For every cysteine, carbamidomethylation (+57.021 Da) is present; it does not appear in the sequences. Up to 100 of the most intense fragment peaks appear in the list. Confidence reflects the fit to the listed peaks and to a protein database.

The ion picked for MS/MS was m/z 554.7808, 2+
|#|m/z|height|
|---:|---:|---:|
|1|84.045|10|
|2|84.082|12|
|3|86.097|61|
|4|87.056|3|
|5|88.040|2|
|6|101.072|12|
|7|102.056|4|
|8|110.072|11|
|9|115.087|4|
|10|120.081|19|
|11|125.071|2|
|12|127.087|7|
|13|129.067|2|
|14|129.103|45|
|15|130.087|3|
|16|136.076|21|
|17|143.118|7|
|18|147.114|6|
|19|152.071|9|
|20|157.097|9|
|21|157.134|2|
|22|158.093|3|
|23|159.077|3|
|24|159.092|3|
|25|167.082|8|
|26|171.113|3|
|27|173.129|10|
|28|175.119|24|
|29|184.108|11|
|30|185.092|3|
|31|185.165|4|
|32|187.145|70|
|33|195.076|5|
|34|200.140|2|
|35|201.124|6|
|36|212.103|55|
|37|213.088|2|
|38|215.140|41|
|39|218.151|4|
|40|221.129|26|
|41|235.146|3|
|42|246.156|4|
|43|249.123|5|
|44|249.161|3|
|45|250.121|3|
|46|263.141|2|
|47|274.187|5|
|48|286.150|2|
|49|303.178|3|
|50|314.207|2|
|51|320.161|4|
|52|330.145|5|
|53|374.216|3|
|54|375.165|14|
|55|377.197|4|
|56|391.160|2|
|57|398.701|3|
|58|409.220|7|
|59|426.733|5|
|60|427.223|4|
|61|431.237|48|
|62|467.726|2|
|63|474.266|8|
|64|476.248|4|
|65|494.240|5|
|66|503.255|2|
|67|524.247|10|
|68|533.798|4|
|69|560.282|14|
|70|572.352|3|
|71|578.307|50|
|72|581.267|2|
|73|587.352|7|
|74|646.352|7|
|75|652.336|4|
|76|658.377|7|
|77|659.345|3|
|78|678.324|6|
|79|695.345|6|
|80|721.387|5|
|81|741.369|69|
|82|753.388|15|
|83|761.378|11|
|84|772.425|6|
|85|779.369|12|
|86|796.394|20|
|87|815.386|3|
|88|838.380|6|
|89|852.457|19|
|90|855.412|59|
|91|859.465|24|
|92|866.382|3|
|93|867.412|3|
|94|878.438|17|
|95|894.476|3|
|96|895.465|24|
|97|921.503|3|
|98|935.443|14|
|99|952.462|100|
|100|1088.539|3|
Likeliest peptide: GVPNYFGAQR
Posterior probability: 99%
Modifications: none
Formula: C50H73N15O14
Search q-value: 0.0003
Protein: tRNA pseudouridine synthase D (truD, A0ABD0BPI3)
Position in protein: 155-164
Species: Enterobacter cloacae
Fragment annotation: immonium Q-NH3 (84.045) | immonium N (87.056) | immonium Q (101.072) | immonium F (120.081) | a2 (129.103) | immonium Y (136.076) | b2 (157.097) | y1-NH3 (158.093) | y1 (175.119) | y2-NH3 (286.150) | y2 (303.178) | y3 (374.216) | internal-PNY (375.165) | y4 (431.237) | y5 (578.307) | b6 (678.324) | y6 (741.369) | y7-NH3 (838.380) | y7 (855.412) | y8-NH3 (935.443) | y8 (952.462)

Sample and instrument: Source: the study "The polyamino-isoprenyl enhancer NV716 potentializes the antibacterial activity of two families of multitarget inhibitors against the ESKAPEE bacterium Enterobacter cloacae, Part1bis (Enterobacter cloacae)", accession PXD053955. The specimen is from Enterobacter cloacae. Recorded for this sample: strain: ATCC 23355; material: cell lysate; extract: streptavidin enrichment of click-labelled proteins. Enzymatic digestion was performed using trypsin. The instrument was Q Exactive Plus. The software merged each recognised isotope cluster into one peak at charge 1.